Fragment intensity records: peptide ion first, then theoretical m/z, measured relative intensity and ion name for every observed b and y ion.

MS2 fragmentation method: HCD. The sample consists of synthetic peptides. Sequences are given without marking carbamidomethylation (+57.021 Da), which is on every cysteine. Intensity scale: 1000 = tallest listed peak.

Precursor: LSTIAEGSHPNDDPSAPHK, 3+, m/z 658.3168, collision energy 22
147.113 | 30 (y1)
201.123 | 231 (b2)
302.171 | 84 (b3)
318.677 | 33 (y6++)
381.224 | 24 (y3)
415.255 | 72 (b4)
486.292 | 30 (b5)
539.252 | 91 (y10++)
554.275 | 13 (b11++)
607.781 | 24 (y11++)
636.346 | 136 (y6)
651.297 | 76 (y12++)
669.302 | 28 (b13++)
679.808 | 425 (y13++)
744.329 | 393 (y14++)
779.848 | 1000 (y15++)
836.390 | 288 (y16++)
866.400 | 456 (y8)
886.914 | 430 (y17++)
930.430 | 223 (y18++)
1077.496 | 32 (y10)

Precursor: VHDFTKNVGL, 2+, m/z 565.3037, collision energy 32
132.102 | 132 (y1)
189.123 | 114 (y2)
237.135 | 1000 (b2)
288.192 | 44 (y3)
352.162 | 255 (b3)
421.711 | 283 (b7++)
471.246 | 131 (b8++)
499.230 | 53 (b4)
515.769 | 817 (y9++)
530.330 | 98 (y5)
600.278 | 103 (b5)
631.377 | 104 (y6)
728.373 | 118 (b6)
778.446 | 143 (y7)
842.416 | 83 (b7)
893.473 | 353 (y8)
998.505 | 51 (b9)
1030.532 | 38 (y9)

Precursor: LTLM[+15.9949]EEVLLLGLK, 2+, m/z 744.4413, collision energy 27
147.113 | 98 (y1)
215.139 | 335 (b2)
260.197 | 60 (y2)
317.218 | 396 (y3)
430.302 | 307 (y4)
475.258 | 140 (b4)
543.386 | 194 (y5)
580.833 | 415 (y10++)
637.375 | 1000 (y11++)
656.471 | 295 (y6)
687.899 | 241 (y12++)
755.539 | 327 (y7)
832.412 | 102 (b7)
884.582 | 355 (y8)
945.496 | 115 (b8)
1013.624 | 854 (y9)
1058.580 | 124 (b9)
1160.660 | 661 (y10)
1273.744 | 298 (y11)
1374.791 | 75 (y12)

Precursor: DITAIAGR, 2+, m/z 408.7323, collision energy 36
175.119 | 292 (y1)
208.634 | 14 (y4++)
229.118 | 203 (b2)
232.140 | 121 (y2)
303.178 | 420 (y3)
330.166 | 52 (b3)
401.203 | 9 (b4)
416.262 | 556 (y4)
487.299 | 513 (y5)
588.346 | 1000 (y6)

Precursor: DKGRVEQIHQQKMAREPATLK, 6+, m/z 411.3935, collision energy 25
147.113 | 439 (y1)
181.126 | 83 (y3++)
244.129 | 41 (b2)
260.197 | 250 (y2)
339.523 | 229 (y9+++)
343.185 | 61 (b6++)
355.193 | 122 (b9+++)
361.245 | 538 (y3)
397.879 | 115 (b10+++)
407.214 | 586 (b7++)
440.565 | 177 (b11+++)
443.261 | 1000 (y8++)
463.756 | 72 (b8++)
467.594 | 98 (y12+++)
483.264 | 386 (b12+++)
508.781 | 881 (y9++)
513.280 | 453 (y13+++)
529.334 | 186 (y5)
532.286 | 160 (b9++)
596.315 | 106 (b10++)
660.344 | 83 (b11++)
701.701 | 276 (b18+++)

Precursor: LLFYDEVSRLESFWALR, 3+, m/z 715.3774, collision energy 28
175.119 | 33 (y1)
227.175 | 262 (b2)
374.244 | 54 (b3)
545.319 | 22 (y4)
589.327 | 8 (y9++)
632.844 | 32 (y10++)
682.378 | 42 (y11++)
692.388 | 22 (y5)
746.899 | 85 (y12++)
779.420 | 43 (y6)
804.412 | 241 (y13++)
885.944 | 483 (y14++)
908.462 | 20 (y7)
959.478 | 1000 (y15++)
1016.020 | 106 (y16++)
1021.547 | 8 (y8)

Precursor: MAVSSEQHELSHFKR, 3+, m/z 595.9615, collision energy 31
175.119 | 149 (y1)
203.085 | 530 (b2)
302.153 | 87 (b3)
303.214 | 28 (y2)
394.232 | 12 (y6++)
450.282 | 57 (y3)
527.283 | 86 (y8++)
591.312 | 64 (y9++)
655.834 | 65 (y10++)
674.373 | 105 (y5)
699.350 | 225 (y11++)
742.866 | 1000 (y12++)
787.457 | 115 (y6)
792.400 | 782 (y13++)
827.918 | 555 (y14++)
870.377 | 11 (b8)
916.500 | 114 (y7)
1053.559 | 98 (y8)
1181.617 | 24 (y9)